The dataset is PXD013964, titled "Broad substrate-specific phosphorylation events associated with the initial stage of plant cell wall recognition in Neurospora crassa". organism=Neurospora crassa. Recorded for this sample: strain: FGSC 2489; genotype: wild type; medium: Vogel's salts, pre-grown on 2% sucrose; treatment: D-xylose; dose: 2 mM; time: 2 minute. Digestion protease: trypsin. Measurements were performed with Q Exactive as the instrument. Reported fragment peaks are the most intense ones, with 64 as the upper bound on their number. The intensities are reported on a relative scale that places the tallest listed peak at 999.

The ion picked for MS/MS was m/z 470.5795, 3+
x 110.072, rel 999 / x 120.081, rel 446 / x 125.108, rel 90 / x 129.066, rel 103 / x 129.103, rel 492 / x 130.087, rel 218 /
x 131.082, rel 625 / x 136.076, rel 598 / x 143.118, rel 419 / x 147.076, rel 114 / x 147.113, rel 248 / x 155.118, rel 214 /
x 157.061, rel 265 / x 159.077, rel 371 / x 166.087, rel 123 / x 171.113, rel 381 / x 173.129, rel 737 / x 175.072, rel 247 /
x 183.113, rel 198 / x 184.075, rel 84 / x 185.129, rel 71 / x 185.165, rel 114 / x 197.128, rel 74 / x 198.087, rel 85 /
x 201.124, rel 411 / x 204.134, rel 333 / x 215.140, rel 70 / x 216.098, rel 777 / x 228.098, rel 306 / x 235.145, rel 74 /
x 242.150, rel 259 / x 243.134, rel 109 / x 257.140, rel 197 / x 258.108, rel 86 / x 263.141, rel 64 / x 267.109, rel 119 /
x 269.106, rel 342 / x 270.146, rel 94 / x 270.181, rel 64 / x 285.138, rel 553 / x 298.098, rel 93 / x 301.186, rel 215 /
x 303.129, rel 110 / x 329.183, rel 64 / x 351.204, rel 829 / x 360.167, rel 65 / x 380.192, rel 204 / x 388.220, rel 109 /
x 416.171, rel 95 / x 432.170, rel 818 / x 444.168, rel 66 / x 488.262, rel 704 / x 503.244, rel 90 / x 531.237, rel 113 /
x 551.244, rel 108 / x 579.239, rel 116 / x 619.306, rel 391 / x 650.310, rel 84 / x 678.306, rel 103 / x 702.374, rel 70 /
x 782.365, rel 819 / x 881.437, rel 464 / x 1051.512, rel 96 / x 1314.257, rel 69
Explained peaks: 110.07 is imm(H), 351.20 is y3, 782.37 is y6, 432.17 is YMH internal, 216.10 is SAG internal, 173.13 is a2, 488.26 is y4, 131.08 is SA-CO internal, 136.08 is imm(Y), 129.10 is y1-H2O, 881.44 is y7, 120.08 is imm(F), 143.12 is GL-CO internal, 201.12 is b2, 619.31 is y5, 171.11 is GL internal, 159.08 is SA internal, 269.11 is MH internal, 204.13 is y2, 157.06 is SS-H2O internal, 242.15 is AGL internal, 147.11 is y1, 175.07 is SS internal, 130.09 is y1-NH3, 183.11 is b2-H2O, 579.24 is YMHF internal, 147.08 is SS-CO internal, 531.24 is VYMH internal, 303.13 is SSAG internal, 129.07 is AG internal, 270.15 is b3-H2O, 198.09 is SAG-H2O internal, 235.15 is VY-CO internal, 270.18 is GLV internal, 263.14 is VY internal, 329.18 is SAGL internal
Top candidate: LSSAGLVYMHFGK
Confidence: firm
PTMs: none
Elemental formula: C65H100N16O17S
Calculated mass: 1408.7173 Da
Explained intensity: 78%
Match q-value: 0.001
Protein match: MYG1 protein (NCU03859, Q7RW75)
Neutral mass: 1408.717 Da
Order not fixed by the main ion series: L1-S2, S3-L6